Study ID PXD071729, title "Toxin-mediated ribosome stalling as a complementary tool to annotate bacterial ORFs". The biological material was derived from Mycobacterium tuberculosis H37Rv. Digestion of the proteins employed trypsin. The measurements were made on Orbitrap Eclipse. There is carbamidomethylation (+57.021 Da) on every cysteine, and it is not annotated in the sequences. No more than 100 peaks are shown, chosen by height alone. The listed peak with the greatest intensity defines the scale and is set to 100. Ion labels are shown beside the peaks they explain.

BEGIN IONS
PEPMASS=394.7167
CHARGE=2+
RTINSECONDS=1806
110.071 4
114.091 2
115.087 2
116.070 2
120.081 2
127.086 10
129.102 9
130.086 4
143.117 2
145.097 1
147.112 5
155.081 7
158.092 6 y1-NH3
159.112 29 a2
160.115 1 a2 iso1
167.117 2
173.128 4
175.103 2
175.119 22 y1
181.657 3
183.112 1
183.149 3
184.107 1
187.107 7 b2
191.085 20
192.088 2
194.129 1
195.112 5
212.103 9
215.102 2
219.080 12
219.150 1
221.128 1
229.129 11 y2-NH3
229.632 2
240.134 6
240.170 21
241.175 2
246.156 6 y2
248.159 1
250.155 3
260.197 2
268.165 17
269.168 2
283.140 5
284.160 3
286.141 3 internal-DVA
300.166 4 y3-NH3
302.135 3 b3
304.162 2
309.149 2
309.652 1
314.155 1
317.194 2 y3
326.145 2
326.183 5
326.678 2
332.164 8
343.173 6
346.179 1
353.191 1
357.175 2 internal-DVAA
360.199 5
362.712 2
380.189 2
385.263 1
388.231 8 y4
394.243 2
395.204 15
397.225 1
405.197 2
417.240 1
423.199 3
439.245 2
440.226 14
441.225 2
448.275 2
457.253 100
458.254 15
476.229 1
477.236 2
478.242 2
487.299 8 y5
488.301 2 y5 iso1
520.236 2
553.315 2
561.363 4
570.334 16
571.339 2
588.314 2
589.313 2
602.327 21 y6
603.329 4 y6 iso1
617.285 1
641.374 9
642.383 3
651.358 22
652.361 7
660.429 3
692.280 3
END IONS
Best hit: SVDVAAAR (prob. 0.99)
PTMs: none
Monoisotopic mass: 787.4188 Da
Bonds covered: 6 of 7
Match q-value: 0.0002
Source protein: DNA ligase B (ligB, P9WNV5)
Protein positions: 283-290
Order not shown by the fragments: S1-V2
Likely co-fragmented peptide: M[Oxidation]ALPNAR, charge 2, m/z 394.71; its peaks: b2 219.08, b3 332.16, y3 360.20, y4 457.25, y5 570.33, y6 641.37